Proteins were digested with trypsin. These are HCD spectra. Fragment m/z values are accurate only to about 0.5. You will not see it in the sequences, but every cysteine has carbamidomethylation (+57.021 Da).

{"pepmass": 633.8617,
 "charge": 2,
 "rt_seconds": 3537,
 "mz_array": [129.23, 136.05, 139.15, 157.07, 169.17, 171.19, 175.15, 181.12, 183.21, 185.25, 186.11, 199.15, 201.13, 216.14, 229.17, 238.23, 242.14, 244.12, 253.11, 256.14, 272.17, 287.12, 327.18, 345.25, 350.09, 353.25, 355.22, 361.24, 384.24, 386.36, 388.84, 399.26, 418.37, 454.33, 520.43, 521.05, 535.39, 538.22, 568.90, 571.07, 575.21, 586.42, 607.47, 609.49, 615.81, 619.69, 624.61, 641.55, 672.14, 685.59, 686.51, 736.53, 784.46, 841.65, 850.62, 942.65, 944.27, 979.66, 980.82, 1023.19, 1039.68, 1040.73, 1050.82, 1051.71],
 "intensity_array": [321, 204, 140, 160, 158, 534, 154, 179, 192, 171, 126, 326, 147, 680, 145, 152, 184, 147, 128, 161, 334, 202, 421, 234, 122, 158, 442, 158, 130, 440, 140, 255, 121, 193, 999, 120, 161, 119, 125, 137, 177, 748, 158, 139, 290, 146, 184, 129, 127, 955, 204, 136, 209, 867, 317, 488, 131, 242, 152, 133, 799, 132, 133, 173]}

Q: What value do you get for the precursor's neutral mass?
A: Neutral mass = 2 × (m/z − 1.00728) = 1265.709 Da.

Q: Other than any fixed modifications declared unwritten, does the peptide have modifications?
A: No, there is none to report.

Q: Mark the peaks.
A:
175.15 → y1
386.36 → y3
586.42 → y5
685.59 → y6
784.46 → y7
841.65 → y8
942.65 → y9
1039.68 → y10
520.43 → y10++
129.23 → b2
686.51 → y6 isotope
1040.73 → y10 isotope

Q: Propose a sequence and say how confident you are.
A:
1. AGVPTGVVSIPNR [0.99]